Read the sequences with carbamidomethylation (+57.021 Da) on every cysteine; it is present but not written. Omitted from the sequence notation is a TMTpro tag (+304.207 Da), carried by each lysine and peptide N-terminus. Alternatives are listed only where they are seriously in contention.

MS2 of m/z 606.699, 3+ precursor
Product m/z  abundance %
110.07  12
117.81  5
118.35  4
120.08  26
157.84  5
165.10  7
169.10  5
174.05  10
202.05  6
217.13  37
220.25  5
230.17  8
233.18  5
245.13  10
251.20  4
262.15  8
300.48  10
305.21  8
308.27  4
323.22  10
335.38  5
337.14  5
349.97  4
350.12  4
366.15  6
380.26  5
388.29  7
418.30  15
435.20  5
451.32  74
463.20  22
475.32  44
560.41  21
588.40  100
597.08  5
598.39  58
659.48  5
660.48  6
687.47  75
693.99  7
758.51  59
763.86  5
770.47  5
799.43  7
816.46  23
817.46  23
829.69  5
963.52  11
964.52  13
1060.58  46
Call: LGIVAPFW(diox)FK
Reliability: fairly confident, 90%
Chemical formula: C78[13C]14H138N14[15N]4O19 | Calculated mass: 1817.0737 Da | Bond coverage: 9 of 9 | Species: Python bivittatus
Annotation: 588.40 (b3) | 687.47 (b4) | 451.32 (y1) | 758.51 (b5) | 598.39 (y2) | 1060.58 (y5) | 475.32 (b2) | 217.13 (internal-PF-CO) | 120.08 (immonium F) | 817.46 (y3 isotope) | 816.46 (y3) | 463.20 (internal-PFW(diox)) | 560.41 (a3) | 418.30 (b1) | 964.52 (y4 isotope) | 963.52 (y4) | 245.13 (internal-PF) | 305.21 (intact tag) | 799.43 (y3-NH3) | 366.15 (internal-FW(diox)) | 169.10 (internal-AP) | 659.48 (a4)

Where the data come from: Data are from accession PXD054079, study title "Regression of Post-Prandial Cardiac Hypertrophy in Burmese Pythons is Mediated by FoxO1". The sample originates from Python bivittatus. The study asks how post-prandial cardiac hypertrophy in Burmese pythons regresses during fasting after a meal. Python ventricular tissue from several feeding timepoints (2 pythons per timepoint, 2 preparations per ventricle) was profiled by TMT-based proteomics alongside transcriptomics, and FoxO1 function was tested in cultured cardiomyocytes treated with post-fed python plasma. Experimental condition: material: heart ventricle tissue; mixed: pooled feeding timepoints (TMT multiplex). Peptides were generated by digestion with trypsin. Acquisition instrument: Q Exactive HF-X. Fragment m/z values are singly charged equivalents where a charge could be assigned, and as recorded otherwise.